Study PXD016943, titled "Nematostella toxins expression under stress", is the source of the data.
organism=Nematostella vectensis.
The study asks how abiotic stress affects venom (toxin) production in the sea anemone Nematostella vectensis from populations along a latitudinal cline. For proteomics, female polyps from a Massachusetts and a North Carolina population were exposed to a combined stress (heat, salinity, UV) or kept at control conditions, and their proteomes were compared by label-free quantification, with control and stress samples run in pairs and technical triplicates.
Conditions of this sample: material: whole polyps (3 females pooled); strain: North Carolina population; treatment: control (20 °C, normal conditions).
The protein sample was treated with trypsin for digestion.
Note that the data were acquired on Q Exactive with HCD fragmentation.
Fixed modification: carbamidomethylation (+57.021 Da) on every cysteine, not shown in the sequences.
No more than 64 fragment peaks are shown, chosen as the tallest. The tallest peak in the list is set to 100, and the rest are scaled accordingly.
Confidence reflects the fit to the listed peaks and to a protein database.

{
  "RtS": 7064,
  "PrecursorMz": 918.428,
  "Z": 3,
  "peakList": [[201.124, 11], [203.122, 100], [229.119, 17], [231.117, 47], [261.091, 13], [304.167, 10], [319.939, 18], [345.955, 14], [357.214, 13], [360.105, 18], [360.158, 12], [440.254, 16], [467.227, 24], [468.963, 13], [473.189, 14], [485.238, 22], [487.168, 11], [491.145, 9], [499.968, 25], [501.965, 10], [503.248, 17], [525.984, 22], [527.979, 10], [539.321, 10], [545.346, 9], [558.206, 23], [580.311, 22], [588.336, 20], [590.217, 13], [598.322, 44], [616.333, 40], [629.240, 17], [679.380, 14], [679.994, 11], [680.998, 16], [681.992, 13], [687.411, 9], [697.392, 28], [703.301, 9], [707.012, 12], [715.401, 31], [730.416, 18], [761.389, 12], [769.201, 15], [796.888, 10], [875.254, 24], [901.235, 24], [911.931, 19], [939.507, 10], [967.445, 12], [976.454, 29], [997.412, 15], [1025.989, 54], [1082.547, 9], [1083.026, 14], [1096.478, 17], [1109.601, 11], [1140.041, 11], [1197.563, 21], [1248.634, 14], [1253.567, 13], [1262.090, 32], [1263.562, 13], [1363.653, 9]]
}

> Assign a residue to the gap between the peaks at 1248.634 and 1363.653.
They sit 115.019 apart, and that matches aspartate (D) (residue mass 115.027).

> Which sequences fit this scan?
1) VMEDDIVETETQDTQEMVDRLEK (confidence 99%)

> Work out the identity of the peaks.
203.122 -> a2, 231.117 -> b2, 360.105 -> internal EDD, 360.158 -> b3, 473.189 -> internal EDDI, 491.145 -> internal MEDD, 545.346 -> y4, 590.217 -> b5, 703.301 -> b6, 796.888 -> y13^2+, 911.931 -> y15^2+, 967.445 -> y16-H2O^2+, 976.454 -> y16^2+, 1025.989 -> y17^2+, 1082.547 -> y18^2+, 1140.041 -> y19^2+, 1197.563 -> y20^2+, 1248.634 -> y10, 1253.567 -> y21-NH3^2+, 1262.090 -> y21^2+, 1363.653 -> y11

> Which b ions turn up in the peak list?
b2, b3, b5 and b6.